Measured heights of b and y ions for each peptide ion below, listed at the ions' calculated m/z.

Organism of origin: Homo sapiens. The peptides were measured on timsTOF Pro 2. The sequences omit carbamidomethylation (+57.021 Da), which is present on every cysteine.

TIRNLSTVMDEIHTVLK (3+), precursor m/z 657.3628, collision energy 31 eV
-----
(598.367 1000) b5
(597.372 768) y5
(355.732 668) y6^2
(477.766 659) y8^2
(393.727 630) b7^2
(443.261 616) b8^2
(806.412 602) b14^2
(710.456 573) y6
(800.424 507) y14^2
(543.287 502) y9^2
(592.821 483) y10^2
(954.525 407) y8
(687.358 393) b12^2
(485.283 379) b4
(786.447 365) b7
(1285.682 365) y11
(885.515 360) b8
(1184.634 346) y10
(755.888 341) b13^2
(855.946 336) b15^2
(460.313 308) y4
(912.488 303) b16^2
(878.475 289) y15^2
(1131.583 284) b10
(1085.566 270) y9
(743.403 256) y13^2
(1260.625 256) b11
(685.399 242) b6
(1016.556 180) b9
(839.499 104) y7
(1373.709 47) b12
-----

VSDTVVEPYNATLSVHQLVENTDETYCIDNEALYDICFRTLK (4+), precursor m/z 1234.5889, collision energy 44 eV
-----
(502.251 1000) b5
(601.319 635) b6
(730.362 537) b7
(403.182 510) b4
(920.957 181) b17^2
(821.917 176) y13^2
(1148.576 163) b21^2
(1215.619 158) y9
(302.135 150) b3
(469.268 144) y7^2
(664.855 134) y10^2
(977.499 125) b18^2
(1256.614 123) b23^2
(1091.555 117) b20^2
(1104.521 117) b10
(1371.659 117) b25^2
(1148.043 114) y18^2
(1199.100 114) b22^2
(1175.558 98) b11
(1491.678 95) y24^2
(1528.783 94) y12
(1377.623 89) y22^2
(1442.144 78) y23^2
(827.415 77) b8
(1097.519 77) y17^2
(1270.078 76) y20^2
(824.445 73) y6
(990.478 67) b9
(1680.779 64) y27^2
(1027.034 59) b19^2
(1276.606 51) b12
(1052.556 30) y8
(664.414 13) y5
(1389.690 12) b13
(1533.206 12) b27^2
-----

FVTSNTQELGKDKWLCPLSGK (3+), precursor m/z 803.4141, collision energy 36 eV
-----
(1081.549 1000) y19^2
(291.166 437) y3
(1031.025 428) y18^2
(987.509 352) y17^2
(694.871 288) y12^2
(661.334 283) y6
(660.825 266) b12^2
(501.303 257) y5
(751.413 257) y13^2
(724.873 250) b13^2
(954.470 240) b16^2
(1059.538 240) b18^2
(348.192 235) b3
(602.313 235) y10^2
(930.488 229) y16^2
(247.144 204) b2
(874.454 200) b15^2
(774.418 180) y7
(650.314 174) b6
(666.361 171) y11^2
(1131.565 171) b20^2
(1131.083 149) y20^2
(960.497 147) y8
(1388.735 143) y12
(404.250 136) y4
(817.912 132) b14^2
(879.964 130) y15^2
(778.373 116) b7
(1203.619 110) y10
(1088.592 64) y9
(1020.500 48) b9
(815.935 22) y14^2
(1320.643 22) b12
(549.267 20) b5
-----

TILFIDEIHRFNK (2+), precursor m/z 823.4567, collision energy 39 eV
-----
(832.445 1000) b7
(475.292 786) b4
(215.139 742) b2
(328.223 736) b3
(1238.689 541) b10
(564.325 528) y4
(1058.538 528) y8
(814.468 490) y6
(1431.774 484) y11
(701.384 459) y5
(588.376 447) b5
(703.403 434) b6
(945.529 415) b8
(943.511 333) y7
(1499.801 308) b12
(1318.690 239) y10
(1171.622 113) y9
-----

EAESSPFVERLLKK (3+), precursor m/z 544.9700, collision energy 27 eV
-----
(565.358 1000) y9^2
(608.874 437) y10^2
(652.390 353) y11^2
(516.832 324) y8^2
(716.912 277) y12^2
(443.298 175) y7^2
(388.292 125) y3
(752.430 123) y13^2
(786.520 108) y6
(657.477 106) y5
(417.162 81) b4
(885.588 78) y7
(1032.656 69) y8
-----

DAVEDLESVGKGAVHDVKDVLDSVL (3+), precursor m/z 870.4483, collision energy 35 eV
-----
(984.026 1000) y19^2
(1162.603 873) y22^2
(733.896 830) y14^2
(643.293 670) b6
(530.209 575) b5
(861.421 532) b17^2
(1098.081 526) y21^2
(286.140 521) b3
(1040.568 521) y20^2
(636.309 505) b13^2
(1190.087 468) b23^2
(415.182 463) b4
(772.336 463) b7
(811.886 388) b16^2
(754.373 378) b15^2
(826.454 378) y16^2
(1089.058 367) b21^2
(1032.516 330) b20^2
(888.504 277) y8
(1102.599 234) y10
(875.989 133) y17^2
-----

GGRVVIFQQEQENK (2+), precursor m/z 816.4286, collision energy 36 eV
-----
(390.198 1000) y3
(1371.702 549) b12
(775.358 535) y6
(647.299 525) y5
(518.257 475) y4
(271.151 450) b3
(1262.638 421) y10
(857.499 361) b8
(1114.600 361) b10
(985.558 257) b9
(1050.485 193) y8
-----

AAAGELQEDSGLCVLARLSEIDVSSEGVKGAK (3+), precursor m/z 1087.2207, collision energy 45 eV
-----
(1036.010 1000) b20^2
(1059.565 1000) y20^2
(559.356 928) y6
(1374.198 775) y26^2
(403.266 667) y4
(1189.642 613) y12
(1430.740 613) y27^2
(400.183 577) b5
(513.267 567) b6
(1523.772 559) y29^2
(1144.618 549) y22^2
(1405.717 532) y14
(1150.065 522) b22^2
(641.325 504) b7
(862.463 496) y9
(1310.168 496) y25^2
(1518.801 459) y15
(770.368 441) b8
(688.399 423) y7
(1076.558 423) y11
-----

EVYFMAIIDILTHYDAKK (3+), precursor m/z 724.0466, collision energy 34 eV
-----
(658.864 1000) y11^2
(715.406 978) y12^2
(889.979 940) y15^2
(750.925 759) y13^2
(624.335 737) y5
(816.445 692) y14^2
(1082.523 692) b9
(773.902 669) b13^2
(539.250 534) b4
(392.182 526) b3
(975.526 519) y8
(1088.610 496) y9
(761.394 428) y6
(1203.637 421) y10
(971.511 376) y16^2
(741.328 353) b6
(1316.721 316) y11
-----

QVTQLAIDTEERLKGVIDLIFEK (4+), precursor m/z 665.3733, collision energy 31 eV
-----
(228.134 1000) b2
(329.182 980) b3
(877.503 935) y7
(780.461 902) y13^2
(1009.562 797) y17^2
(953.020 732) y16^2
(570.325 667) b5
(649.392 634) y5
(276.155 595) y2
(1005.547 575) b18^2
(895.507 569) y15^2
(749.399 556) b13^2
(536.308 523) y4
(1033.593 510) y9
(1101.623 477) y19^2
(1045.081 366) y18^2
(764.419 333) y6
(457.241 281) b4
-----

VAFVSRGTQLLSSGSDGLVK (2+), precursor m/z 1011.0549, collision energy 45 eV
-----
(660.383 1000) b6
(1605.823 710) b16
(849.431 688) y9
(675.367 645) y7
(359.265 638) y3
(618.346 602) y6
(416.287 594) y4
(962.515 551) y10
(946.510 435) b9
(1203.658 65) y12
-----